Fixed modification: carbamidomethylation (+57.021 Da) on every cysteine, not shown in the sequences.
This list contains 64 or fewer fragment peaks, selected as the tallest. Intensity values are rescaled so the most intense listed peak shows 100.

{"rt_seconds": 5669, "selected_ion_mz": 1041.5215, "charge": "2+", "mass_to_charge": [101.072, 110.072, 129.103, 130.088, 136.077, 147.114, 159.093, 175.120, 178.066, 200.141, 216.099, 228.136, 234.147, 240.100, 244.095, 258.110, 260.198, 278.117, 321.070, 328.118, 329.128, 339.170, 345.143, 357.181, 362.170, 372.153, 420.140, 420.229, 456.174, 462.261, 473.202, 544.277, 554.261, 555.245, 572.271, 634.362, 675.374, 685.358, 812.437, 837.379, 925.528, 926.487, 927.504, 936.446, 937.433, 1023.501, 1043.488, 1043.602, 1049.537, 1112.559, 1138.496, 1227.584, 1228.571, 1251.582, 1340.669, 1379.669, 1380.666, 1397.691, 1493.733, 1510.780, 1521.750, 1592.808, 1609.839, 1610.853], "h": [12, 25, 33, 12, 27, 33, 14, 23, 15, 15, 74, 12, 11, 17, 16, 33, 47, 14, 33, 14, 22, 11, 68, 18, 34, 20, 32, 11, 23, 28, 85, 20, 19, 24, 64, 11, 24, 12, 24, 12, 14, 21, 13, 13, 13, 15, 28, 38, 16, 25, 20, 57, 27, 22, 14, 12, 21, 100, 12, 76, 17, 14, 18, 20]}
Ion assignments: y1 +K (147.114), y2 +L (260.198), y4 +SD (462.261), y6 +NV (675.374), y7 +H (812.437), y9 +WN (1112.559), y10 +D (1227.584), y11 +I (1340.669), y12 +G (1397.691), y13 +I (1510.780), y14 +V (1609.839), b2 +TN (216.099), b3 +E (345.143), b4 +Q (473.202), b5 +V (572.271), b6 +I (685.358), y1-H2O (129.103), y1-NH3 (130.088), y12-H2O (1379.669), y12-NH3 (1380.666), y14-NH3 (1592.808), b3-NH3 (328.118), b4-NH3 (456.174), b5-H2O (554.261), b5-NH3 (555.245), a5 (544.277), QV-CO internal (200.141), QV internal (228.136), EQ-H2O internal (240.100), NE internal (244.095), EQ internal (258.110), EQV-H2O internal (339.170), EQV internal (357.181), NEQ internal (372.153), imm. Q (101.072), imm. H (110.072), imm. W (159.093), y14 isotope (1610.853)
Proposed peptide: TNEQVIGIDWNHNVSDLK
Estimated confidence: 99%
Formula: C90H140N26O31; Monoisotopic mass: 2081.0178 Da; Intensity explained: 69%; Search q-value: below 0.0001; Protein: Lon protease homolog 2, peroxisomal (CAALFM_C305360CA, Q59YV0); Location: 220-237; Protein's organism: Candida albicans; Measured neutral mass: 2081.028 Da; Order taken from the database: T1-N2, W10-N11, N13-V14, S15-D16

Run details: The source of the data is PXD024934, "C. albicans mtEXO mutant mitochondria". The sample was prepared from Candida albicans. The study examines how loss of the main mitochondrial RNA-degrading complex (mtEXO) changes the mitochondrial proteome of Candida albicans. Proteins from mitochondria isolated from mutant and control strains were compared by LC-MS/MS. Sample details: material: isolated mitochondria; extract: FASP trypsin digest. Peptides were generated by digestion with trypsin. Fragment spectra were generated by HCD and measured on LTQ Orbitrap Elite.